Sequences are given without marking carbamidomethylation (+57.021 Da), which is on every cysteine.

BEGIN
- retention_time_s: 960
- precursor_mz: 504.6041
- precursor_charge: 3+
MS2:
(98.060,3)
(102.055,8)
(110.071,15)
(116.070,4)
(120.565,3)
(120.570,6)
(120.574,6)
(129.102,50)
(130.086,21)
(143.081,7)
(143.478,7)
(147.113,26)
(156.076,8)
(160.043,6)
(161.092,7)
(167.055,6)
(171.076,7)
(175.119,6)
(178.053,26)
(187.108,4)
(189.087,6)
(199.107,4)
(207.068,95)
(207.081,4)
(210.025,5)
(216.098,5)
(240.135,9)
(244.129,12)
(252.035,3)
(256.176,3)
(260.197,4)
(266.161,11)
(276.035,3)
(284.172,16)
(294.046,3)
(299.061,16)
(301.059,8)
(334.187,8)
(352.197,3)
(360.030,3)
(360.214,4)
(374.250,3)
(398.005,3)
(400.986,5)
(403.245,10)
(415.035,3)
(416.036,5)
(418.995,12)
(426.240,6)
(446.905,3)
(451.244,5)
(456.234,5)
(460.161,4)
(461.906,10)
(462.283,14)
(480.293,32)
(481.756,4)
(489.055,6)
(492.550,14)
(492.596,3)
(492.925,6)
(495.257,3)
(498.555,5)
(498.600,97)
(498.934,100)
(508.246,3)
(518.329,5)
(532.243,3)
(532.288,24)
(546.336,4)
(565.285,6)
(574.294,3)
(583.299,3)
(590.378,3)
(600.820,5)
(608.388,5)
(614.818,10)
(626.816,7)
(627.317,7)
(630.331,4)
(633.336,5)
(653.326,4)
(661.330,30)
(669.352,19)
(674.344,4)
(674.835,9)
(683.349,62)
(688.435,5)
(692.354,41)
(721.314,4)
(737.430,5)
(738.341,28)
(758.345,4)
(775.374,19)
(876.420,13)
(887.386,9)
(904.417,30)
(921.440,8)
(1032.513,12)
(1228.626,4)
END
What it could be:
  RVFEENEKPVHK: 0.99
Modifications: none; Elemental formula: C67H106N20O20; Mass error: +0.8 ppm; Share of listed intensity explained: 57%; Organism: Caenorhabditis elegans; Peptide ends: one end was not made by the enzyme
Matched peaks: 102.055: immonium E, 110.071: immonium H, 129.102: y1-H2O, 130.086: y1-NH3, 147.113: y1, 256.176: b2, 266.161: y2-H2O, 284.172: y2, 334.187: int PVH, 360.214: y6-H2O²⁺, 403.245: b3, 426.240: y7²⁺, 462.283: y4-H2O, 480.293: y4, 481.756: y8-H2O²⁺, 498.600: p-H2O³⁺, 498.934: p-H2O³⁺ M+1, 508.246: b8-NH3²⁺, 532.288: b4, 565.285: b9²⁺, 608.388: y5, 614.818: b10²⁺, 633.336: a5, 661.330: b5, 669.352: y11-H2O²⁺, 674.344: b11-H2O²⁺, 674.835: b11-NH3²⁺, 683.349: b11²⁺, 737.430: y6, 758.345: b6-NH3, 775.374: b6, 876.420: a7, 887.386: b7-NH3, 904.417: b7, 1032.513: b8, 1228.626: b10

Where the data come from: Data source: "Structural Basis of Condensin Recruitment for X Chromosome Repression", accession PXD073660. In terms of species, the sample is from Caenorhabditis elegans. Conditions of this sample: treatment: BS3 cross-linking; dose: 0.5 mM BS3; extract: in-gel trypsin digest of cross-linked bands. Digest: trypsin. The mass spectrometer was Orbitrap Ascend.